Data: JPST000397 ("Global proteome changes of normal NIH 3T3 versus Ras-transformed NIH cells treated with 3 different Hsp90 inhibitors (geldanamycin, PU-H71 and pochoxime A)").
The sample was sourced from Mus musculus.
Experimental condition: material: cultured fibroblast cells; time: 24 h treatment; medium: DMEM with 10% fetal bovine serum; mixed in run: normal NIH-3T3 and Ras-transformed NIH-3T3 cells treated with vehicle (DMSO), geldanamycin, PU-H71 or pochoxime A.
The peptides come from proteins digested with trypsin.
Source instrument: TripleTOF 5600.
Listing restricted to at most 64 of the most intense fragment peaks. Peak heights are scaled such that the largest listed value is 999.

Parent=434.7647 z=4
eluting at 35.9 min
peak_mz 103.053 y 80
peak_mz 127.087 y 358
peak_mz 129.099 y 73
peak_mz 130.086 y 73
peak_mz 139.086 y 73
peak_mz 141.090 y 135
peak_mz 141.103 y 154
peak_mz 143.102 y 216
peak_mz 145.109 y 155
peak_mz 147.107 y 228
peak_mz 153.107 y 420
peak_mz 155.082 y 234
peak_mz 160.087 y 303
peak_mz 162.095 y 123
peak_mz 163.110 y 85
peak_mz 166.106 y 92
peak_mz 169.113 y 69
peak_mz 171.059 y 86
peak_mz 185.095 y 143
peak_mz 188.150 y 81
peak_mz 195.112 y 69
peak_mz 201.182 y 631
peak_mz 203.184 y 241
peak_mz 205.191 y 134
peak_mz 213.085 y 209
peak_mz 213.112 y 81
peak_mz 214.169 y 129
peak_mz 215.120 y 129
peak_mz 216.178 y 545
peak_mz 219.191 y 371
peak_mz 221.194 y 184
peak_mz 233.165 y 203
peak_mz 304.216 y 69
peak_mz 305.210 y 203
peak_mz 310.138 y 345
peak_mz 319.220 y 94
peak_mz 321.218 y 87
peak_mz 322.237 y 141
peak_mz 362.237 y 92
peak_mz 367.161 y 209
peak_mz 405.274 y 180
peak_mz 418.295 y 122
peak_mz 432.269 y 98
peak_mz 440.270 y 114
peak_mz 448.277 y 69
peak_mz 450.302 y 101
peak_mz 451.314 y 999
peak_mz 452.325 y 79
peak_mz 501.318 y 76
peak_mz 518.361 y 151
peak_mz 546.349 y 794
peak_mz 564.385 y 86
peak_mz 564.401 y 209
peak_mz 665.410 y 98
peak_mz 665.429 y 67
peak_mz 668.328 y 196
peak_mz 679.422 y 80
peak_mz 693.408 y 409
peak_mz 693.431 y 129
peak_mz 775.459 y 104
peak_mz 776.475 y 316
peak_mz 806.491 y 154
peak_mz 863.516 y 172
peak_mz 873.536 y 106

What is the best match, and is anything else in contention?
[iTRAQ8plex]-QIFIGPPDIK[iTRAQ8plex]
Certainty: 0.98

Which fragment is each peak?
[(451.314, "y1"), (546.349, "b2"), (310.138, "int PPD"), (776.475, "y4"), (564.401, "y2"), (305.210, "tag ion"), (405.274, "a1"), (863.516, "b5"), (806.491, "b4"), (518.361, "a2"), (693.431, "b3"), (873.536, "y5"), (679.422, "y3"), (665.429, "a3")]

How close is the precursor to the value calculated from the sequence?
Since the calculated m/z is 434.7696, the error works out to -11.3 ppm.

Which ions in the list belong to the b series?
b2, b3, b4 and b5.

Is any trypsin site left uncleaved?
No missed cleavages.

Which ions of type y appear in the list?
y1, y2, y3, y4 and y5.